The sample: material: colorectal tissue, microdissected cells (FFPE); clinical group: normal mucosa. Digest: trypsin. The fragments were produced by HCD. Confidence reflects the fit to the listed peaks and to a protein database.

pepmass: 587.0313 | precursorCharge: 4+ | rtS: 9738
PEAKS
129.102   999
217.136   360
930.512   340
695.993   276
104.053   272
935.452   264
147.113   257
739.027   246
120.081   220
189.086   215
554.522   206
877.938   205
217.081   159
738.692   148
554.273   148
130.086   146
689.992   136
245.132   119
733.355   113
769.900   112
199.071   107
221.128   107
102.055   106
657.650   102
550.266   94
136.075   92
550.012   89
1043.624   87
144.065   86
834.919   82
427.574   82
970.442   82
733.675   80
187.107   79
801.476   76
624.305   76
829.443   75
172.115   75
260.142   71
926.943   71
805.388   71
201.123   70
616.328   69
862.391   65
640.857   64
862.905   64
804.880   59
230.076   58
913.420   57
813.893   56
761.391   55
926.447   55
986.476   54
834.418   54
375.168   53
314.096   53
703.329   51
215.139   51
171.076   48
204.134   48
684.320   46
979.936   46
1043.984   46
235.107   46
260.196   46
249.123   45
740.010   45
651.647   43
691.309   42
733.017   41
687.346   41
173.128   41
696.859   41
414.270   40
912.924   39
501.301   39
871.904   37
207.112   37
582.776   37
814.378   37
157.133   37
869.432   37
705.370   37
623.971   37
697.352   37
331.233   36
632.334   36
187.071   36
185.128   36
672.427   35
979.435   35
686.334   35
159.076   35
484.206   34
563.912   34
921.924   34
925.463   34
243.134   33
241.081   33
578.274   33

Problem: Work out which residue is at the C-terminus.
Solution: K (lysine).

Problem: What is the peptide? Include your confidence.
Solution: MKDTDSEEEIREAFRVFDK, probability 99%

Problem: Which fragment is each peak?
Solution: 102.06 [immonium E], 104.05 [immonium M], 120.08 [immonium F], 129.10 [y1-H2O], 130.09 [y1-NH3], 147.11 [y1], 260.14 [b2], 375.17 [b3], 427.57 [y10+++], 554.27 [y18++++], 554.52 [y18++++ iso1], 582.78 [p-NH3++++], 623.97 [y15+++], 624.31 [y15+++ iso1], 640.86 [y10++], 657.65 [y16+++], 695.99 [y17+++], 696.86 [y11-NH3++], 733.68 [b18+++], 738.69 [y18+++], 739.03 [y18+++ iso1], 761.39 [y12-NH3++], 769.90 [y12++], 834.42 [y13++], 834.92 [y13++ iso1], 869.43 [y14-NH3++], 877.94 [y14++], 926.45 [y15-H2O++], 926.94 [y15-NH3++], 935.45 [y15++]